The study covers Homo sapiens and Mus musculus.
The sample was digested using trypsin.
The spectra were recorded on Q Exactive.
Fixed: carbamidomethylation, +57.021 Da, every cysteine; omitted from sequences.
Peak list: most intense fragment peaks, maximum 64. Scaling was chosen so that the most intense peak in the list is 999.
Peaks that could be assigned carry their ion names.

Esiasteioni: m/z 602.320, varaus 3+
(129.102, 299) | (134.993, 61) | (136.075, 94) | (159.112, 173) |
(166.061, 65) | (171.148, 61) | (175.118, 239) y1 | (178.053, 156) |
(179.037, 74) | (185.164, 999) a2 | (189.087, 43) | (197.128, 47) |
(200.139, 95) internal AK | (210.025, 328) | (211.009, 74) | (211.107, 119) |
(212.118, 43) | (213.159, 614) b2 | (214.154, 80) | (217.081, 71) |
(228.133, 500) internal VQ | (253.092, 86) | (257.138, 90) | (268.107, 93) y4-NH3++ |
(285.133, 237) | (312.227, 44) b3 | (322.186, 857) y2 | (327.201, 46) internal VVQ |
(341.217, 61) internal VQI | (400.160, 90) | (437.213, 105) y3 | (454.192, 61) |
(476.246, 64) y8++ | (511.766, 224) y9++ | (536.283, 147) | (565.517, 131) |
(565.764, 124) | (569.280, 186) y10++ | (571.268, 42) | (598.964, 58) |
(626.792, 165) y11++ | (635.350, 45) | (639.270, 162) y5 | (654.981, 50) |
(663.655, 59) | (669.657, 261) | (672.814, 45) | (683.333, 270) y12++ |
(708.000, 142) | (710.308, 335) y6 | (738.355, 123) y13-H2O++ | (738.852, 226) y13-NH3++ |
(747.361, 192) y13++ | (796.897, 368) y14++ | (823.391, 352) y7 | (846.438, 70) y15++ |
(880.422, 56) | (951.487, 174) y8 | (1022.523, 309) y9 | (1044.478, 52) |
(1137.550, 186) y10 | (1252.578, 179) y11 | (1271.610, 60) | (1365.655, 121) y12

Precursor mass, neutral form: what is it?
Mass (neutral) 1803.938 Da, computed as (m/z − 1.00728) × 3.

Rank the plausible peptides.
LVVQIDN[+0.9840]AKLASDDFR
ID confidence: near certain
Lower-ranked matches: none

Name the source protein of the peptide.
Keratin, type I cuticular Ha3-I (KRT33A, O76009, Homo sapiens), residues 127 to 142 (not unique: other genes encoding it, 2).

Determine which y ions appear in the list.
y1, y2, y3, y5, y6, y7, y8, y9, y10, y11, y12, y13, y14 and y15.